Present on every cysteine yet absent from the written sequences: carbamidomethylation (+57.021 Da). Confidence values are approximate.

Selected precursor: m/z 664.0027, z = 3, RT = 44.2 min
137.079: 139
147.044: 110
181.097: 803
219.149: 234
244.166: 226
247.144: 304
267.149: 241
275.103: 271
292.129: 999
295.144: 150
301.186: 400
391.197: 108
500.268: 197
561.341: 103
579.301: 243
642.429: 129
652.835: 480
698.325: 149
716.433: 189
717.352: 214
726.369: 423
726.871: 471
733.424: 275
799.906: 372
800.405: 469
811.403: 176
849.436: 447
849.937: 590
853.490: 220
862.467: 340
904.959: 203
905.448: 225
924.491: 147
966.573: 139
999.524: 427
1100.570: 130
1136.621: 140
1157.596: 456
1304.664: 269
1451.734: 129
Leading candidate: YQVFFFGTHETAFLGPK with an M+1 precursor, 90%
PTMs: none
Calculated mass: 1987.9832 Da
Explained intensity: 76%
Source protein: Hepatoma-derived growth factor (HDGF, P51858)
Location: 45-61
Species: Homo sapiens
Labelled peaks: [(244.166, "y2+"), (301.186, "y3+"), (561.341, "y5+"), (733.424, "y7+"), (862.467, "y8+"), (999.524, "y9+"), (500.268, "y9++"), (1100.570, "y10+"), (1157.596, "y11+"), (579.301, "y11++"), (1304.664, "y12+"), (652.835, "y12++"), (1451.734, "y13+"), (726.369, "y13++"), (799.906, "y14++"), (849.436, "y15++"), (292.129, "b2+"), (391.197, "b3+"), (904.959, "y16-NH3++"), (275.103, "b2-NH3+"), (219.149, "VF-CO internal"), (247.144, "VF internal"), (267.149, "FF-CO internal"), (295.144, "FF internal"), (726.871, "y13++ iso1"), (800.405, "y14++ iso1"), (849.937, "y15++ iso1")]

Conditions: The sample was taken from Homo sapiens. Experimental condition: run type: fraction series; strain: MHCC97H; material: cells; health: hepatocellular carcinoma; method: Q Exactive, data-dependent LC-MS/MS; fraction: fraction 18. Dissociation method: HCD.